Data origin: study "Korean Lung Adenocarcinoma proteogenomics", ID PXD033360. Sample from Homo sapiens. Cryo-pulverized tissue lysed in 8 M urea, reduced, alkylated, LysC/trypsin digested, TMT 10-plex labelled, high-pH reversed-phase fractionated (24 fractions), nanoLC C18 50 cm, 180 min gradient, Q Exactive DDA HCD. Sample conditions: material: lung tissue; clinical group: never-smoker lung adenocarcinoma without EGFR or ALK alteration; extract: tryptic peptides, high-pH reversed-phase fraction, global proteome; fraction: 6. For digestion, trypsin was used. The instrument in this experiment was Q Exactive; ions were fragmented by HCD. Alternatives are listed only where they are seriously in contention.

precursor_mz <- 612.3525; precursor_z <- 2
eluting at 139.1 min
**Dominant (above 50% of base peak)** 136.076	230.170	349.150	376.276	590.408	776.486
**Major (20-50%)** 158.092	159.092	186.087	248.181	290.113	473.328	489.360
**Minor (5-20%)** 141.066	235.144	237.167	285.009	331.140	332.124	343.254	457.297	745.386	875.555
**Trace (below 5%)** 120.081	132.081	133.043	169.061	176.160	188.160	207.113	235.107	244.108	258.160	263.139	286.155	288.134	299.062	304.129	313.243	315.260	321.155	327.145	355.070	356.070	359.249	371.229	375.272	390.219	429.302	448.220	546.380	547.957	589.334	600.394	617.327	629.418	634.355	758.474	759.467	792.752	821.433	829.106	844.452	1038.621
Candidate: NAYVWTLK[TMT6plex]
Reliability: 0.99
Mods: a TMT 6/10/11-plex tag on K8
Chemical formula: C56[13C]4H91N12[15N]O14
Theoretical neutral mass: 1222.6913 Da
Matched intensity: 75%
Cleavages seen: 6 of 7
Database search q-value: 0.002
Protein: Actin-related protein 2/3 complex subunit 1B (ARPC1B, O15143)
Species: Homo sapiens
Neutral mass: 1222.690 Da
Identified fragments: 136.076 immonium Y, 158.092 a2, 159.092 immonium W, 169.061 b2-NH3, 186.087 b2, 207.113 internal AY-CO, 230.170 cleaved tag, 235.107 internal AY, 235.144 internal YV-CO, 258.160 internal VW-CO, 263.139 internal YV, 286.155 internal VW, 288.134 internal WT, 321.155 a3, 331.140 b3-H2O, 332.124 b3-NH3, 349.150 b3, 359.249 y1-NH3, 376.276 y1, 448.220 b4, 489.360 y2, 590.408 y3, 758.474 y4-H2O, 759.467 y4-NH3, 776.486 y4, 875.555 y5, 1038.621 y6